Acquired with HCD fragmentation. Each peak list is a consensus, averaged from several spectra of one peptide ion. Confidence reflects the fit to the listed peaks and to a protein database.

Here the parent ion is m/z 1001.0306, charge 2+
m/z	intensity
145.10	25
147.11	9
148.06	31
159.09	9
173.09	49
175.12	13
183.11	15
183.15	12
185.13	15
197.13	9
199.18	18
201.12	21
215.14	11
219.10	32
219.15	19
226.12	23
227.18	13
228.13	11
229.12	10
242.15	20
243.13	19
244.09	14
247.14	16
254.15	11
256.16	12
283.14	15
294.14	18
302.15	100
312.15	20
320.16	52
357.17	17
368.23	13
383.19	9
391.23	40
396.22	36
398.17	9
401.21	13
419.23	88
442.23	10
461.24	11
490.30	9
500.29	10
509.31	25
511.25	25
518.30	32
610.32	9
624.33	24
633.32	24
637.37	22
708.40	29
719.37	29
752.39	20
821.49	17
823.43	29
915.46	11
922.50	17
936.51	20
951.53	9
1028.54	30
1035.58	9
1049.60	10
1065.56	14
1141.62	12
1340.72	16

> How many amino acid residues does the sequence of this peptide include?
A total of 19 residues.

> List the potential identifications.
ATFVVDPQGIIQAIEVTAE
Confidence in the match: confident
Alternatives: none

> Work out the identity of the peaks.
a2 145.10 | y1 148.06 | b2 173.09 | y2 219.10 | int PQG 283.14 | b3-H2O 302.15 | int VDP 312.15 | b3 320.16 | a4 391.23 | int PQGI 396.22 | int DPQG 398.17 | b4-H2O 401.21 | b4 419.23 | int QAIE 442.23 | int FVVD 461.24 | a5 490.30 | b5-H2O 500.29 | int PQGII 509.31 | b5 518.30 | b6 633.32 | int PQGIIQ 637.37 | b9 915.46 | b10 1028.54 | b11 1141.62 | b13 1340.72